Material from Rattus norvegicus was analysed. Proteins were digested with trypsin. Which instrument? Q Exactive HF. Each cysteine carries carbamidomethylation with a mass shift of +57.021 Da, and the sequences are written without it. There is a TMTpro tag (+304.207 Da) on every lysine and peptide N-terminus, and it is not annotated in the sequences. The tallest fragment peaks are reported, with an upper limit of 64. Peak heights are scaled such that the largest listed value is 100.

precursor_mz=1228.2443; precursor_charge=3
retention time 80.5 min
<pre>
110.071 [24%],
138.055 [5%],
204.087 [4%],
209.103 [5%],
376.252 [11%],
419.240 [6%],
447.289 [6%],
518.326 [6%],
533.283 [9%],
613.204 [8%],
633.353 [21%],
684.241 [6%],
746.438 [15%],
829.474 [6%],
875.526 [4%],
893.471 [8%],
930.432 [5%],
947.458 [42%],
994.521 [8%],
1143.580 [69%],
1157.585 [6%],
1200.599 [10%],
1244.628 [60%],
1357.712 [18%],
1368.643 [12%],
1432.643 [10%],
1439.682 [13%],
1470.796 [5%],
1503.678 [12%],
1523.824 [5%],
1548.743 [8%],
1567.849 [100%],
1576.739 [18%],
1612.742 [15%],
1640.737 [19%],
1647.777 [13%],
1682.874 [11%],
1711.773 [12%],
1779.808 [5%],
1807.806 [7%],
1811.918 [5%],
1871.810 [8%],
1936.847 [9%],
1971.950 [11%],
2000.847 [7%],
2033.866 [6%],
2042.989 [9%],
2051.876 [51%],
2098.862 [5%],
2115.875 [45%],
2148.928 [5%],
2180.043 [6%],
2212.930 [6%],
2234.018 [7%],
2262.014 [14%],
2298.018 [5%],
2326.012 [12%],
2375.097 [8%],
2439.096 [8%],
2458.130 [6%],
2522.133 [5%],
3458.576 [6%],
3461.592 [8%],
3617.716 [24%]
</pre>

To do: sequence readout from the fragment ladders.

The precursor appears at m/z 1228.2443 with charge 3+; its neutral mass is 3681.711 Da.

y ladder (C-terminus first), start = water + proton (19.018):
y? 419.240: +400.222 = a stretch that the mass alone does not identify
y? 533.283: +114.043 = N
y? 947.458: +414.175 = a stretch that the mass alone does not identify
y? 1143.580: +196.122 = a gap that may be P + V (this step gives no order)
y? 1244.628: +101.048 = T
y? 1357.712: +113.084 = L/I
y? 1470.796: +113.084 = L/I
y? 1567.849: +97.053 = P
y? 1682.874: +115.025 = D
y? 1811.918: +129.044 = E
y? 1971.950: +160.032 = C(+57.02)
y? 2042.989: +71.039 = A
y? 2180.043: +137.054 = H
From the end of the y ladder to the whole peptide (MH+): 1502.68 = a stretch that the mass alone does not identify

b ladder from the N-terminus, baseline proton = 1.007:
b1 376.252: +375.245 = A with the terminal +304.21
b2 447.289: +71.037 = A
b3 518.326: +71.037 = A
b4 633.353: +115.027 = D
b5 746.438: +113.085 = L/I
b6 893.471: +147.033 = M(+15.99)
b7 994.521: +101.050 = T
b8 1157.585: +163.064 = Y
b10 1432.643: +275.058 = a gap that may be C(+57.02) + D (this step gives no order)
b11 1503.678: +71.035 = A
b12 1640.737: +137.059 = H
b13 1711.773: +71.036 = A
b14 1871.810: +160.037 = C(+57.02)
b15 2000.847: +129.037 = E
b16 2115.875: +115.028 = D
b17 2212.930: +97.055 = P
b18 2326.012: +113.082 = L/I
b19 2439.096: +113.084 = L/I

Reading, N- to C-terminus: AAADLM[+15.9949]TY<gap 275.058>AHACEDPLLT<gap 196.122><gap 414.175>N<gap 400.222> (unresolved stretches are given as masses). L = Leu or Ile.

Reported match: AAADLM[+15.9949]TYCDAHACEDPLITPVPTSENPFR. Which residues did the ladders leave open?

275.058: C[+57.0215]D, 275.058 by calculation
196.122: PV, 196.121 by calculation
414.175: PTSE, 414.175 by calculation
400.222: PFR, 400.222 by calculation
Peptide mass: 3681.707 Da (calculated).

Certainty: confident
Ions assigned: y14 = 1567.85; y10 = 1143.58; y11 = 1244.63; b16-64 = 2051.88; b16 = 2115.88; y8 = 947.46; immonium H = 110.07; b4 = 633.35; b12 = 1640.74; y12 = 1357.71; b12-64 = 1576.74; b5 = 746.44; a12 = 1612.74; b18-64 = 2262.01; b13-64 = 1647.78; b11-64 = 1439.68; b18 = 2326.01; b11 = 1503.68; b13 = 1711.77; b22^2 = 1368.64; y15 = 1682.87; y17 = 1971.95; b1 = 376.25; b10 = 1432.64; b15-64 = 1936.85; y18 = 2042.99; y4 = 533.28; b19 = 2439.10; b19-64 = 2375.10; b14 = 1871.81; b7 = 994.52; b6 = 893.47; b15 = 2000.85; b14-64 = 1807.81; y3 = 419.24; y19 = 2180.04; b2 = 447.29; b17 = 2212.93; b6-64 = 829.47; b8 = 1157.59; b3 = 518.33; a18 = 2298.02; y13 = 1470.80; y16 = 1811.92; internal AH = 209.10; b17-64 = 2148.93; b20-18 = 2522.13; y8-17 = 930.43